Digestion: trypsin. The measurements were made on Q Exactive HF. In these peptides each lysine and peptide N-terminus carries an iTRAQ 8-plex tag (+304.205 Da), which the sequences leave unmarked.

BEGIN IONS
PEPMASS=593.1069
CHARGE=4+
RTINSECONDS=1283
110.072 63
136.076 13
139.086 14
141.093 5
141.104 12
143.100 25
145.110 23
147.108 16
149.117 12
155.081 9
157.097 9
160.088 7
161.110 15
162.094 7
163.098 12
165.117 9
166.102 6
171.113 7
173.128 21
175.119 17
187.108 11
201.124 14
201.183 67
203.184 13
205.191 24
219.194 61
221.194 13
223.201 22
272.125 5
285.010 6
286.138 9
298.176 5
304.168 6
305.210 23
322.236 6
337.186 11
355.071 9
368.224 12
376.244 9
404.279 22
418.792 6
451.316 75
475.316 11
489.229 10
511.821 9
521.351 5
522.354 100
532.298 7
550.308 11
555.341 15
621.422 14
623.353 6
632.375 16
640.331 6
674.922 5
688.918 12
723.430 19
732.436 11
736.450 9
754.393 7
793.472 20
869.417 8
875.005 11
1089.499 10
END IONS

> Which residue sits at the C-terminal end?
Lysine (K)

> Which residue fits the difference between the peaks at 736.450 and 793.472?
The gap is 57.022, which matches glycine (G), residue mass 57.021.

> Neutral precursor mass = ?
The value is 2368.398 Da, the product of (m/z − 1.00728) and 4.

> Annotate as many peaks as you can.
451.32  y1 +K
522.35  y2 +A
621.42  y3 +V
736.45  y4 +D
793.47  y5 +G
404.28  b1 +V
418.79  b2++ +K
511.82  b4++ +GE
555.34  b5++ +S
632.38  b7++ +PG
688.92  b8++ +L
732.44  b9++ +S
875.01  b12++ +IGD
723.43  b9-H2O++
272.13  int. GDV
286.14  int. IGD
305.21  cleaved tag

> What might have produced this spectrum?
VKGESPGLSIGDVAK, 99%

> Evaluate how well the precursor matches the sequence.
With a calculated m/z of 593.1096, the error comes to -4.6 ppm.

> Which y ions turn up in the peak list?
y1, y2, y3, y4 and y5.